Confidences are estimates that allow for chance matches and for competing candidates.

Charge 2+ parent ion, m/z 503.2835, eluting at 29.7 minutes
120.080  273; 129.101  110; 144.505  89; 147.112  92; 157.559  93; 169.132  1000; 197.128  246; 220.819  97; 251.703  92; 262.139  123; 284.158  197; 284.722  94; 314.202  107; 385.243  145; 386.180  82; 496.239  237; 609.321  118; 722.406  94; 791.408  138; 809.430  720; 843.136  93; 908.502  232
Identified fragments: 129.101 y1-H2O, 147.112 y1, 169.132 a2, 197.128 b2, 262.139 y2, 284.158 b3, 385.243 internal SLIA, 496.239 y4, 609.321 y5, 722.406 y6, 809.430 y7, 908.502 y8
Rank 1: PVSLIAYDK (99%)
Monoisotopic mass: 1004.5542 Da | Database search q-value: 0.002 | Measured neutral mass: 1004.552 Da

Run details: Protease for the digest: trypsin. Mass spectrometer Orbitrap Exploris 480, fragmentation HCD.